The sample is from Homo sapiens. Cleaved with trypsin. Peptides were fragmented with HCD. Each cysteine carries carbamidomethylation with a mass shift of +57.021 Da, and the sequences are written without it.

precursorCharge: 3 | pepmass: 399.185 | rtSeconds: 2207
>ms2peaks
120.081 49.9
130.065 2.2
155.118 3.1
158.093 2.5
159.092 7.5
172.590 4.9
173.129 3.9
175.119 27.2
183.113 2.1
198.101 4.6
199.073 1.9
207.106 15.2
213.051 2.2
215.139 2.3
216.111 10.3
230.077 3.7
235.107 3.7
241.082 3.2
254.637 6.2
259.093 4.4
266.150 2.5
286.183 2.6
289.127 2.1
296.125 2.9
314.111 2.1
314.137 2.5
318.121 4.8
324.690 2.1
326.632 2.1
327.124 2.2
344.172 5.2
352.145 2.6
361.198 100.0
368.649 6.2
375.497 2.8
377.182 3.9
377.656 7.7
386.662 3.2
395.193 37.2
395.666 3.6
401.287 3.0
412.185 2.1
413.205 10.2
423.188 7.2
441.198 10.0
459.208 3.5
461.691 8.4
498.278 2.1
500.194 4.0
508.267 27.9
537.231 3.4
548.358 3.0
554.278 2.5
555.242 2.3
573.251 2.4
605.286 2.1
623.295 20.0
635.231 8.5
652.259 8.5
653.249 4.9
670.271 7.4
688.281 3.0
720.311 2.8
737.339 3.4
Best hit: EETVNDFWR
Estimated confidence: medium, 70%
Other possibilities: Q[Deamidated]ETVNDFWR [very low, 20%]
Precursor neutral mass: 1194.533 Da
What each peak is for the first candidate: 120.081 = immonium F, 158.093 = y1-NH3, 159.092 = immonium W, 172.590 = y2-NH3++, 175.119 = y1, 230.077 = ND internal, 241.082 = b2-H2O, 254.637 = y3++, 259.093 = b2, 344.172 = y2-NH3, 361.198 = y2, 441.198 = b4-H2O, 459.208 = b4, 508.267 = y3, 555.242 = b5-H2O, 573.251 = b5, 605.286 = y4-H2O, 623.295 = y4, 670.271 = b6-H2O, 688.281 = b6, 720.311 = y5-NH3, 737.339 = y5